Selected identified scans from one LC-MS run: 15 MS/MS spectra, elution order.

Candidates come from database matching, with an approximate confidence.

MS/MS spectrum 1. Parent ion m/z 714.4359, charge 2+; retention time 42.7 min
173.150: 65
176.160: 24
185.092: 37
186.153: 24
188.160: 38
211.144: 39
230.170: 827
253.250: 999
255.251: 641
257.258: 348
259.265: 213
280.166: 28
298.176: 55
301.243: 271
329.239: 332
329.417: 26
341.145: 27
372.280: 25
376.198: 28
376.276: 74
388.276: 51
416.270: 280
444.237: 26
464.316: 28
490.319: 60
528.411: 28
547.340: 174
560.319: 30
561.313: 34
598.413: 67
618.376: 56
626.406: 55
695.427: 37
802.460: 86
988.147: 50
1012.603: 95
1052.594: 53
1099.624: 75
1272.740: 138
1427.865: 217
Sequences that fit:
1) [+229.1629]-VSPLSPAGNK[+229.1629] (prob. 99%)
Mods: a TMT 6/10/11-plex tag on the N-terminus and a TMT 6/10/11-plex tag on K10
Matched intensity: 50%
Bond coverage: 7 of 9
Precursor neutral mass: 1426.857 Da
Assignments: 230.170 cleaved tag; 280.166 int. SPL-H2O; 298.176 int. SPL; 301.243 a1; 329.239 b1; 376.276 y1; 388.276 a2; 416.270 b2; 490.319 y2; 547.340 y3; 598.413 a4; 618.376 y4; 626.406 b4; 695.427 b5-H2O; 802.460 y6; 1012.603 y8; 1052.594 b9; 1099.624 y9; 1427.865 parent

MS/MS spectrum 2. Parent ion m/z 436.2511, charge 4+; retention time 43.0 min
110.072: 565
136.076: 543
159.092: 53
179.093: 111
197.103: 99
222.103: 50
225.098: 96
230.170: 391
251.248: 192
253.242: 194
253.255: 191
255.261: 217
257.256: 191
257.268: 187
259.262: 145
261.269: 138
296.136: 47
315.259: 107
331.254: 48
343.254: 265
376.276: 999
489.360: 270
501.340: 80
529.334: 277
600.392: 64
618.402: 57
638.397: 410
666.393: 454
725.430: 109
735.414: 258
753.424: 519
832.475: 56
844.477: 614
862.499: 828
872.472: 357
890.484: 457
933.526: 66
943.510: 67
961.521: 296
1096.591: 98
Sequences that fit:
1) [+229.1629]-LWHSHAYEIK[+229.1629] (prob. 99%)
Mods: a TMT 6/10/11-plex tag on the N-terminus and a TMT 6/10/11-plex tag on K10
Matched intensity: 68%
Bond coverage: 9 of 9
Precursor neutral mass: 1740.975 Da
Assignments: 110.072 H immonium; 136.076 Y immonium; 159.092 W immonium; 197.103 int. HS-CO; 225.098 int. HS; 230.170 cleaved tag; 296.136 int. SHA; 315.259 a1; 343.254 b1; 376.276 y1; 489.360 y2; 501.340 a2; 529.334 b2; 600.392 y3-H2O; 618.402 y3; 638.397 a3; 666.393 b3; 725.430 a4; 735.414 b4-H2O; 753.424 b4; 872.472 b5-H2O; 890.484 b5; 933.526 a6; 943.510 b6-H2O; 961.521 b6

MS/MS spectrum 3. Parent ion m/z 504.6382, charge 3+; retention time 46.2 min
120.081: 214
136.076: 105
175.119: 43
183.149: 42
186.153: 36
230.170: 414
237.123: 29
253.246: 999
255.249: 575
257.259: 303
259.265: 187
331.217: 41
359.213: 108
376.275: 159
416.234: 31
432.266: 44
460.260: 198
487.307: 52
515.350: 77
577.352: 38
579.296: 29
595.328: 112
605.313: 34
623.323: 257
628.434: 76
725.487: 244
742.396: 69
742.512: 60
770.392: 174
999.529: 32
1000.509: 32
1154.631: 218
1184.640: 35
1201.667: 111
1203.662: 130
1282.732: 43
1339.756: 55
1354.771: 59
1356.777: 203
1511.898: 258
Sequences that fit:
1) [+229.1629]-ETYFPLRK[+229.1629] (prob. 99%)
Mods: a TMT 6/10/11-plex tag on the N-terminus and a TMT 6/10/11-plex tag on K8
Matched intensity: 45%
Bond coverage: 5 of 7
Precursor neutral mass: 1510.893 Da
Assignments: 120.081 F immonium; 136.076 Y immonium; 230.170 cleaved tag; 331.217 a1; 359.213 b1; 376.275 y1; 432.266 a2; 460.260 b2; 515.350 y2-NH3; 577.352 y7(2+); 595.328 a3; 605.313 b3-H2O; 623.323 b3; 628.434 y3-NH3; 725.487 y4-NH3; 742.396 a4; 742.512 y4; 770.392 b4; 1511.898 parent

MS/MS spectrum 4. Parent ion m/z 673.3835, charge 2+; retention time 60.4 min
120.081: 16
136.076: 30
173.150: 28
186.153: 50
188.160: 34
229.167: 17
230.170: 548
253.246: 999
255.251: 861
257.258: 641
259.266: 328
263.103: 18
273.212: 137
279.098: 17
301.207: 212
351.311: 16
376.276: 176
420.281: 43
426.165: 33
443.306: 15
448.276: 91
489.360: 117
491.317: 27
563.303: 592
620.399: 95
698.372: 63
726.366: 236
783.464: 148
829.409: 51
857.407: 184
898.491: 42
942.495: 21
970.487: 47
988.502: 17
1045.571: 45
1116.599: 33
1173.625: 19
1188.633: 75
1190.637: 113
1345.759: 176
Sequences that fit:
1) [+229.1629]-AFDYMLK[+229.1629] (prob. 99%)
Mods: a TMT 6/10/11-plex tag on the N-terminus and a TMT 6/10/11-plex tag on K7
Matched intensity: 48%
Bond coverage: 6 of 6
Precursor neutral mass: 1344.752 Da
Assignments: 120.081 F immonium; 136.076 Y immonium; 230.170 cleaved tag; 273.212 a1; 301.207 b1; 376.276 y1; 420.281 a2; 426.165 int. FDY; 448.276 b2; 489.360 y2; 563.303 b3; 620.399 y3; 698.372 a4; 726.366 b4; 783.464 y4; 829.409 a5; 857.407 b5; 898.491 y5; 942.495 a6; 970.487 b6; 1345.759 parent

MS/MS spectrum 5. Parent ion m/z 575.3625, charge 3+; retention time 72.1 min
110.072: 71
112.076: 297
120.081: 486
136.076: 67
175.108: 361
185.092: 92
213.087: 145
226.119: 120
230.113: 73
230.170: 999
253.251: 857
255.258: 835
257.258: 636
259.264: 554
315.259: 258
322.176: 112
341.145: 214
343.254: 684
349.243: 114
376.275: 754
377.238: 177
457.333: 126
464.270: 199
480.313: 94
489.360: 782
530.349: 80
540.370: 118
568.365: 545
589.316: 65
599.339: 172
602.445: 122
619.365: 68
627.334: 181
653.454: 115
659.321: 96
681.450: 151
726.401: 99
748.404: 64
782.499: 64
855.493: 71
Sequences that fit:
1) [+229.1629]-LPQLTPDQILK[+229.1629] (prob. 99%)
Mods: a TMT 6/10/11-plex tag on the N-terminus and a TMT 6/10/11-plex tag on K11
Matched intensity: 43%
Bond coverage: 7 of 10
Precursor neutral mass: 1723.066 Da
Assignments: 230.170 cleaved tag; 315.259 a1; 341.145 int. PDQ; 343.254 b1; 376.275 y1; 489.360 y2; 540.370 a3; 568.365 b3; 602.445 y3; 653.454 a4; 681.450 b4; 782.499 b5

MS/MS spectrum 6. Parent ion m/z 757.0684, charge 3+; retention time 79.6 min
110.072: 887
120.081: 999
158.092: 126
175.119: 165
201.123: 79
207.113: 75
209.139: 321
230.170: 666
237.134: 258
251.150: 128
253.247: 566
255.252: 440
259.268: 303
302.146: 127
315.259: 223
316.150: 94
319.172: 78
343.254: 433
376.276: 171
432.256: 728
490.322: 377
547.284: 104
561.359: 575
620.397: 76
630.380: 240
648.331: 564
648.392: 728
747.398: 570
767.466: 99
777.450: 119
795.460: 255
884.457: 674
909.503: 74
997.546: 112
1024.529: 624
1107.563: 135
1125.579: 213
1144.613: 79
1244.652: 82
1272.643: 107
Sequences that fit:
1) [+229.1629]-IFASFNDTFIHVTDLSGR (prob. 99%)
Mods: a TMT 6/10/11-plex tag on the N-terminus
Matched intensity: 88%
Bond coverage: 16 of 17
Precursor neutral mass: 2268.183 Da
Assignments: 110.072 H immonium; 120.081 F immonium; 158.092 y1-NH3; 175.119 y1; 201.123 int. VT; 209.139 int. HV-CO; 230.170 cleaved tag; 237.134 int. HV; 251.150 int. IH; 302.146 y3-NH3; 315.259 a1; 316.150 int. VTD; 319.172 y3; 343.254 b1; 432.256 y4; 490.322 b2; 547.284 y5; 561.359 b3; 620.397 a4; 630.380 b4-H2O; 648.331 y6; 648.392 b4; 747.398 y7; 767.466 a5; 777.450 b5-H2O; 795.460 b5; 884.457 y8; 909.503 b6; 997.546 y9; 1024.529 b7; 1107.563 b8-H2O; 1125.579 b8; 1144.613 y10; 1244.652 a9; 1272.643 b9

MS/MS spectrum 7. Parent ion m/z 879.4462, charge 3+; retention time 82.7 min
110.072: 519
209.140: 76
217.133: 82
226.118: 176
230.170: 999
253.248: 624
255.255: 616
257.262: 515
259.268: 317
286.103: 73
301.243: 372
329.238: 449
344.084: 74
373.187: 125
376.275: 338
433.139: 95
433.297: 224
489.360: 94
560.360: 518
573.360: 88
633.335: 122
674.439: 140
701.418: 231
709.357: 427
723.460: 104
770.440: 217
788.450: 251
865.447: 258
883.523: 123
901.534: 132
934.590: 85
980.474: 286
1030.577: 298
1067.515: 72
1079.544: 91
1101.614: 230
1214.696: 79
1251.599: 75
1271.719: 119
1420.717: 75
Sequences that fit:
1) [+229.1629]-VPFQSLEALGC[+45.9877]HVDGVC[+45.9877]PSK[+229.1629] (prob. 90%)
Precursor neutral mass: 2635.317 Da
Assignments: 110.072 H immonium; 230.170 cleaved tag; 301.243 a1; 329.238 b1; 344.084 int. GC[+45.9877]H; 373.187 int. PFQ; 376.275 y1; 560.360 y3; 573.360 b3; 701.418 b4; 709.357 y4; 770.440 b5-H2O; 788.450 b5; 865.447 y6; 883.523 b6-H2O; 901.534 b6; 980.474 y7; 1030.577 b7; 1079.544 y8; 1101.614 b8; 1214.696 b9; 1271.719 b10; 1420.717 b11

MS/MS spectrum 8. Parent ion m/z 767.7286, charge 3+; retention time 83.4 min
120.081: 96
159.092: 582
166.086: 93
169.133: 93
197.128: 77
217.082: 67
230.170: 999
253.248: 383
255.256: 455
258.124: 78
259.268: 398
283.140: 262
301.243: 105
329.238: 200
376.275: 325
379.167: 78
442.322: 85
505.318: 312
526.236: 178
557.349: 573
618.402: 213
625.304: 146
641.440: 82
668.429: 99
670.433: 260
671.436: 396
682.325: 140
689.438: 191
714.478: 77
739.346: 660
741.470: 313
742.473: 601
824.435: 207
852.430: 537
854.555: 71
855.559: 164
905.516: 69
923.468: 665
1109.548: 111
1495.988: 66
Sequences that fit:
1) [+229.1629]-C[+45.9877]FVGGLAWATDSEALEK[+229.1629] (prob. 90%)
Precursor neutral mass: 2300.164 Da
Assignments: 120.081 F immonium; 159.092 W immonium; 217.082 int. TD; 230.170 cleaved tag; 258.124 int. AW; 376.275 y1; 379.167 b1; 505.318 y2; 526.236 b2; 618.402 y3; 625.304 b3; 682.325 b4; 689.438 y4; 739.346 b5; 824.435 a6; 852.430 b6; 905.516 y6; 923.468 b7; 1109.548 b8

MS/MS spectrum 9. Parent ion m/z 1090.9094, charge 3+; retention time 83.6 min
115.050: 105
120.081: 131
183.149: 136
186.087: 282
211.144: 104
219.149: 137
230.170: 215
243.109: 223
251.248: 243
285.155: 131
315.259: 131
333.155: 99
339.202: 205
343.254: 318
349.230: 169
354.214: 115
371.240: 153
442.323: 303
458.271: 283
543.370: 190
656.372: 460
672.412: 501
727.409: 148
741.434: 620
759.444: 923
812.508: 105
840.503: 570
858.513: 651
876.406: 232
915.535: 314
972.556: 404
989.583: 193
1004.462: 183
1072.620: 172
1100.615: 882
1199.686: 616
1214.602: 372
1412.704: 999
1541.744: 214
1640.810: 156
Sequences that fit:
1) [+229.1629]-IVTESVGGQVVGQFVEPTPLQC[+45.9877]APTSPVR (prob. 90%)
Precursor neutral mass: 3269.706 Da
Assignments: 115.050 int. GG; 120.081 F immonium; 183.149 int. PL-CO; 186.087 int. GQ; 211.144 int. PL; 230.170 cleaved tag; 243.109 int. GGQ; 285.155 int. GQV; 315.259 a1; 333.155 int. GQF; 339.202 int. PLQ; 343.254 b1; 354.214 y3-NH3; 371.240 y3; 442.323 b2; 458.271 y4; 543.370 b3; 656.372 y6; 672.412 b4; 727.409 y7; 741.434 b5-H2O; 759.444 b5; 840.503 b6-H2O; 858.513 b6; 876.406 y8; 915.535 b7; 972.556 b8; 1004.462 y9; 1072.620 a9; 1100.615 b9; 1199.686 b10; 1214.602 y11; 1412.704 y13; 1541.744 y14; 1640.810 y15

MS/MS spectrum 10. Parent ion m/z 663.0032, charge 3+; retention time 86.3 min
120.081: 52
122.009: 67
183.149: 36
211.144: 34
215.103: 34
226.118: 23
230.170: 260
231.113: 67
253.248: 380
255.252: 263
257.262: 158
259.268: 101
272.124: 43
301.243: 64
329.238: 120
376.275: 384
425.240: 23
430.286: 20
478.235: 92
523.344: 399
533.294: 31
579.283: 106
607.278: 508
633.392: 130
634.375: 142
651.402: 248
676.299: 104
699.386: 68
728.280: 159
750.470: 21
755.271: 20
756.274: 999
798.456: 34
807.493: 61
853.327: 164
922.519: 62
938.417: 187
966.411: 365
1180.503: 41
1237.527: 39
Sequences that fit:
1) [+229.1629]-VC[+45.9877]EC[+45.9877]PLVDGVQFK[+229.1629] (prob. 90%)
Precursor neutral mass: 1985.988 Da
Assignments: 120.081 F immonium; 183.149 int. PL-CO; 211.144 int. PL; 215.103 int. VD; 230.170 cleaved tag; 272.124 int. VDG; 301.243 a1; 329.238 b1; 376.275 y1; 425.240 int. PLVD; 478.235 b2; 523.344 y2; 579.283 a3; 607.278 b3; 633.392 y3-H2O; 634.375 y3-NH3; 651.402 y3; 728.280 a4; 750.470 y4; 756.274 b4; 807.493 y5; 853.327 b5; 922.519 y6; 938.417 a6; 966.411 b6; 1180.503 b8; 1237.527 b9

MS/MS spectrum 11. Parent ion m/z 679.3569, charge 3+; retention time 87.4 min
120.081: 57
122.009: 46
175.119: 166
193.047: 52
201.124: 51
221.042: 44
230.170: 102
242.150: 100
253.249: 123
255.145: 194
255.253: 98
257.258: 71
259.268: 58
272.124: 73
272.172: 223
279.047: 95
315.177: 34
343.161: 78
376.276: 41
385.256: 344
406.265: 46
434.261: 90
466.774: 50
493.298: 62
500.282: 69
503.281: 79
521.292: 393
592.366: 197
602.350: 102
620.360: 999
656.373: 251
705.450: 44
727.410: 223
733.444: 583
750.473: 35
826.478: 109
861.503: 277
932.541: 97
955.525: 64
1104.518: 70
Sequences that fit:
1) [+229.1629]-GFSVLQAC[+45.9877]EVAGVDIPR (prob. 90%)
Precursor neutral mass: 2035.049 Da
Assignments: 120.081 F immonium; 175.119 y1; 193.047 int. AC[+45.9877]-CO; 221.042 int. AC[+45.9877]; 230.170 cleaved tag; 242.150 int. LQ; 255.145 y2-NH3; 272.124 int. GVD; 272.172 y2; 279.047 int. C[+45.9877]E; 343.161 int. AGVD; 385.256 y3; 406.265 a2; 434.261 b2; 493.298 a3; 500.282 y4; 503.281 b3-H2O; 521.292 b3; 592.366 a4; 602.350 b4-H2O; 620.360 b4; 656.373 y6; 705.450 a5; 727.410 y7; 733.444 b5; 826.478 y8; 861.503 b6; 932.541 b7; 955.525 y9; 1104.518 y10

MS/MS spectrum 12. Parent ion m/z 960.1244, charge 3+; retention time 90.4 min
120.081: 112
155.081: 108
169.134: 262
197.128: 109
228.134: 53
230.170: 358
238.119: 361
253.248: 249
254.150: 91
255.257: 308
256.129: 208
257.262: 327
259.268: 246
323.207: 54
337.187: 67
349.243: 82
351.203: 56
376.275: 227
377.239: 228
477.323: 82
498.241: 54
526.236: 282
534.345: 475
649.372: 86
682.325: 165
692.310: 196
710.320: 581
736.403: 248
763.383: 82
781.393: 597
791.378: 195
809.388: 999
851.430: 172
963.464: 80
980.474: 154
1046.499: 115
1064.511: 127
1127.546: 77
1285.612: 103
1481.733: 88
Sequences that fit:
1) [+229.1629]-FC[+45.9877]PSVPGTLC[+45.9877]APVGTFEDSDGTK[+229.1629] (prob. 90%)
Precursor neutral mass: 2877.351 Da
Assignments: 120.081 F immonium; 155.081 int. PG; 169.134 int. VP-CO; 197.128 int. VP; 230.170 cleaved tag; 238.119 int. PGT-H2O; 254.150 int. VPG; 256.129 int. PGT; 349.243 a1; 376.275 y1; 377.239 b1; 477.323 y2; 498.241 a2; 526.236 b2; 534.345 y3; 649.372 y4; 682.325 a4; 692.310 b4-H2O; 710.320 b4; 736.403 y5; 781.393 a5; 791.378 b5-H2O; 809.388 b5; 851.430 y6; 963.464 b7; 980.474 y7; 1046.499 b8-H2O; 1064.511 b8; 1127.546 y8; 1285.612 y10; 1481.733 y12

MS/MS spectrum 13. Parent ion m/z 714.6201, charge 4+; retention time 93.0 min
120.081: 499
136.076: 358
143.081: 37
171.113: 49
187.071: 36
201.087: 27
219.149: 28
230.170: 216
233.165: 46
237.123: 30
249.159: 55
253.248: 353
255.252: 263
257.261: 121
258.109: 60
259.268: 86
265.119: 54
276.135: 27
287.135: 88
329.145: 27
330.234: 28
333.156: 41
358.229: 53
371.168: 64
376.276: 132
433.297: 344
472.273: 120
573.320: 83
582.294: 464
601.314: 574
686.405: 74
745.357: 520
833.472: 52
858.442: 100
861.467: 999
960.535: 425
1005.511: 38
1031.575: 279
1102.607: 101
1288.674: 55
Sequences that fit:
1) [+229.1629]-QNELFVAAEGLYTGQFIYC[+45.9877]GK[+229.1629] (prob. 90%)
Precursor neutral mass: 2854.451 Da
Assignments: 120.081 F immonium; 136.076 Y immonium; 143.081 int. AA; 171.113 int. VA; 187.071 int. EG; 201.087 int. AE; 230.170 cleaved tag; 237.123 int. YT-CO; 258.109 int. AEG; 265.119 int. YT; 276.135 int. QF; 287.135 int. TGQ; 329.145 int. AAEG; 330.234 a1; 333.156 int. GQF; 358.229 b1; 376.276 y1; 433.297 y2; 472.273 b2; 573.320 a3; 582.294 y3; 601.314 b3; 745.357 y4; 833.472 a5; 858.442 y5; 861.467 b5; 960.535 b6; 1005.511 y6; 1031.575 b7; 1102.607 b8; 1288.674 b10

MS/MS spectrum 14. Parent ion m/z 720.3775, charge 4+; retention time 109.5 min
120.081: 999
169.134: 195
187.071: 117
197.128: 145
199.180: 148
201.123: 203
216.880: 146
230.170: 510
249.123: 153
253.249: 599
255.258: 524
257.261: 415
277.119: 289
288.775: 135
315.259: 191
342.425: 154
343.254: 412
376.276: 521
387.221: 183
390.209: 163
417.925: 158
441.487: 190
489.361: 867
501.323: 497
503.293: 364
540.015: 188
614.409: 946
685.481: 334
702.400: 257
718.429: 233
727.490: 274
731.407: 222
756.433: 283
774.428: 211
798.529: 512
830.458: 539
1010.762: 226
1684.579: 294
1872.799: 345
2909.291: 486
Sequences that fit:
1) [+229.1629]-TVALLAFEDISNC[+45.9877]PVGELLDISQR (prob. 90%)
Precursor neutral mass: 2877.481 Da
Assignments: 120.081 F immonium; 230.170 cleaved tag; 390.209 y3; 501.323 b3; 503.293 y4; 614.409 b4; 727.490 b5; 731.407 y6; 798.529 b6

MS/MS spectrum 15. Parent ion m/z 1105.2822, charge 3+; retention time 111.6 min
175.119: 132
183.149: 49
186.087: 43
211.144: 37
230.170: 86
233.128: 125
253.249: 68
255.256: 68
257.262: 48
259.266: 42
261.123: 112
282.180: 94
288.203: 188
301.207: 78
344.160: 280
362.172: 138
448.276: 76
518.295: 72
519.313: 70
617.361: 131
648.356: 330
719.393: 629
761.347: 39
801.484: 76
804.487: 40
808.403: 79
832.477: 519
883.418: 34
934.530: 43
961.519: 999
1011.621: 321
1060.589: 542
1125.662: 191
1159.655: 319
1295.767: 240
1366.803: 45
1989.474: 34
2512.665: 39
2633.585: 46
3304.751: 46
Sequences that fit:
1) [+229.1629]-AFAEALEVVPYTLAENAGLNPIAIVTELR (prob. 99%)
Mods: a TMT 6/10/11-plex tag on the N-terminus
Matched intensity: 91%
Bond coverage: 18 of 28
Precursor neutral mass: 3312.825 Da
Assignments: 175.119 y1; 183.149 int. PI-CO; 186.087 int. NA; 211.144 int. PI; 230.170 cleaved tag; 233.128 int. PY-CO; 261.123 int. PY; 282.180 int. PIA; 288.203 y2; 301.207 b1; 344.160 int. PYT-H2O; 362.172 int. PYT; 448.276 b2; 518.295 y4; 519.313 b3; 617.361 y5; 648.356 b4; 719.393 b5; 801.484 y7; 804.487 a6; 832.477 b6; 961.519 b7; 1011.621 y9; 1060.589 b8; 1125.662 y10; 1159.655 b9; 1295.767 y12; 1366.803 y13

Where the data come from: This sample is of Lathyrus oleraceus subsp. oleraceus origin. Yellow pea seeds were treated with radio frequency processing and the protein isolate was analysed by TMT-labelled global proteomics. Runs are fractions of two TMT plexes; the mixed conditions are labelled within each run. The sample: material: seed protein isolate. Proteolytic enzyme: trypsin. Measurements were performed with Q Exactive as the instrument.